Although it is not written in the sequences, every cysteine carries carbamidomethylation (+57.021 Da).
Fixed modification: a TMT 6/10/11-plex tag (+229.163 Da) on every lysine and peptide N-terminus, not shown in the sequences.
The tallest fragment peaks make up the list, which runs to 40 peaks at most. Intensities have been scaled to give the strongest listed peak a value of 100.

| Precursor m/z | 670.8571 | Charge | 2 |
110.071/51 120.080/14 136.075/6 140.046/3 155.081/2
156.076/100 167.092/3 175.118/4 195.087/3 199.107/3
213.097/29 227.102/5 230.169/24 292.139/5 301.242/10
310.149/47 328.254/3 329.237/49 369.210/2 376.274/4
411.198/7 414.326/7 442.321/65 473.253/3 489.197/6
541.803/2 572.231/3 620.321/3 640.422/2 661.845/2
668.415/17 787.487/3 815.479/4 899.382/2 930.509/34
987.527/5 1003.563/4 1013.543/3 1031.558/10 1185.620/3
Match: VIPEFDTPGH
ID confidence: 0.99
Lower-ranked matches: none
Elemental formula: C59[13C]4H94N13[15N]O18
Calculated mass: 1339.6975 Da
Precursor mass error: +1.6 ppm
Species: Nematostella vectensis
Observed mass: 1339.700 Da
Specificity: one end was not made by the enzyme
Residues whose order the peaks leave open: P3-E4
Fragment matches:
| m/z | ion |
|---|---|
| 110.071 | Imm-H |
| 120.080 | Imm-F |
| 155.081 | PG internal |
| 156.076 | y1 |
| 195.087 | y2-H2O |
| 199.107 | TP internal |
| 213.097 | y2 |
| 227.102 | PE internal |
| 230.169 | intact tag |
| 292.139 | y3-H2O |
| 301.242 | a1 |
| 310.149 | y3 |
| 329.237 | b1 |
| 411.198 | y4 |
| 414.326 | a2 |
| 442.321 | b2 |
| 489.197 | PEFD internal |
| 640.422 | a4 |
| 661.845 | prec-H2O++ |
| 668.415 | b4 |
| 787.487 | a5 |
| 815.479 | b5 |
| 899.382 | y8 |
| 930.509 | b6 |
| 1003.563 | a7 |
| 1013.543 | b7-H2O |
| 1031.558 | b7 |
| 1185.620 | b9 |

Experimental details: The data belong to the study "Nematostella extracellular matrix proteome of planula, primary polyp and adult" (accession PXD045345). Sample: Nematostella vectensis. Sample conditions: material: decellularized mesoglea (extracellular matrix). The proteins were cleaved with trypsin. Instrument of acquisition: Q Exactive.